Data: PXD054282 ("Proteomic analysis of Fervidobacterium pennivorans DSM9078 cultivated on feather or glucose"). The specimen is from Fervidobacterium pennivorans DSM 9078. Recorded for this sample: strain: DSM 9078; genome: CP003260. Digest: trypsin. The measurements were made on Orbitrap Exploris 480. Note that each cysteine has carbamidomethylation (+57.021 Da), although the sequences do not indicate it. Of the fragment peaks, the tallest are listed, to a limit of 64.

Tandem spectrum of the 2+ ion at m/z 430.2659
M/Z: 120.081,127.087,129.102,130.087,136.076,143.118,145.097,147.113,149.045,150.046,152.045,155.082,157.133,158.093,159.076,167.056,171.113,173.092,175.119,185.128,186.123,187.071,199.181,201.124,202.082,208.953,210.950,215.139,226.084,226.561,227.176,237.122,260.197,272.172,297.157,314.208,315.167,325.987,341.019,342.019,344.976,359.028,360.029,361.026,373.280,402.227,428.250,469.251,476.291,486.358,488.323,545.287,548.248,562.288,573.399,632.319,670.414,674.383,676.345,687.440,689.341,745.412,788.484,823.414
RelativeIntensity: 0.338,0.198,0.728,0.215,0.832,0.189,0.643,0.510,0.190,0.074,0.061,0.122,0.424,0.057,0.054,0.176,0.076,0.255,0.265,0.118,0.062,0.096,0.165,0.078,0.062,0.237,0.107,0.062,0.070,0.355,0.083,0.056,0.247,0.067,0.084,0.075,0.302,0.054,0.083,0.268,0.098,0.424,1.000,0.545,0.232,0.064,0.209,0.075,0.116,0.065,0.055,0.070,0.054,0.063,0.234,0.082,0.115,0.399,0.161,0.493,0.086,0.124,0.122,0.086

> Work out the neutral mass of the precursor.
858.517 Da [(m/z − 1.00728) × 2].

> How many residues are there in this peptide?
Its length is 8 residues.

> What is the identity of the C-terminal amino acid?
It is lysine (K).

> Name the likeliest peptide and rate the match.
* ATNSILIK: 99%

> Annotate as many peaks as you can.
129.102 -> y1-H2O+, 145.097 -> a2+, 147.113 -> y1+, 687.440 -> y6+, 315.167 -> NSI internal, 173.092 -> b2+, 260.197 -> y2+, 573.399 -> y5+, 373.280 -> y3+, 130.087 -> y1-NH3+, 428.250 -> NSIL internal, 788.484 -> y7+, 155.082 -> b2-H2O+, 670.414 -> y6-NH3+, 297.157 -> NSI-H2O internal, 314.208 -> SIL internal, 486.358 -> y4+

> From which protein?
Enolase (eno, H9UEN1), residues 333 to 340.

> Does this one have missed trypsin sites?
The peptide contains none.

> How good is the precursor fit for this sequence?
-0.3 ppm, based on a calculated m/z of 430.2660.

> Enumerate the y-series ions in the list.
y1, y2, y3, y4, y5, y6 and y7.